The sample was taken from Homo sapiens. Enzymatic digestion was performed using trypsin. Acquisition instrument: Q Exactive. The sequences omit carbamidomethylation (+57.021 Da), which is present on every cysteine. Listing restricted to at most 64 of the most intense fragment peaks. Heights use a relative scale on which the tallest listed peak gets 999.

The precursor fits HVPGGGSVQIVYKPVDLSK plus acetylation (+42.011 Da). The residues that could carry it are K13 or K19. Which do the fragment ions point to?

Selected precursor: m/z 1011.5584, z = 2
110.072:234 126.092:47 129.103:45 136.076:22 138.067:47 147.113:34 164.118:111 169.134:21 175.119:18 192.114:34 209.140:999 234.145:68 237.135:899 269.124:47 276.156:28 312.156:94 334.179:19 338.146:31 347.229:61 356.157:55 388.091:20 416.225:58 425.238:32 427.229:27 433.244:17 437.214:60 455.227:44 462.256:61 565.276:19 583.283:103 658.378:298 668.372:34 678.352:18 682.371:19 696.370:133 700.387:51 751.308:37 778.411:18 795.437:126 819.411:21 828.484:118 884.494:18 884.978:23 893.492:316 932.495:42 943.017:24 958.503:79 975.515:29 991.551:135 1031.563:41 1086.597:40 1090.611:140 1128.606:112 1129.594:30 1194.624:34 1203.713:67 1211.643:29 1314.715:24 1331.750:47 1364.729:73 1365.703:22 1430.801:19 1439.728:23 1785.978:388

Position of the modification: K13. Written out: HVPGGGSVQIVYK[Acetyl]PVDLSK. The ions y2 at 234.145, y6 at 658.378 and b13 at 1364.729 fit K13 and not K19.

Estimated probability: 90%
Annotation:
  110.072 H immonium
  126.092 K(ac)-NH3 immonium
  129.103 y1-H2O
  136.076 Y immonium
  147.113 y1
  209.140 a2
  234.145 y2
  237.135 b2
  269.124 internal PGGG
  312.156 internal PVD
  334.179 internal YK[Acetyl]
  347.229 y3
  356.157 internal PGGGS
  425.238 internal PVDL
  433.244 internal VYK[Acetyl]
  455.227 internal PGGGSV
  462.256 y4
  658.378 y6
  819.411 b9
  828.484 y7
  884.494 y17-H2O++
  884.978 y17-NH3++
  893.492 y17++
  932.495 b10
  943.017 y18++
  991.551 y8
  1031.563 b11
  1090.611 y9
  1194.624 b12
  1314.715 y11-NH3
  1331.750 y11
  1364.729 b13
  1785.978 y17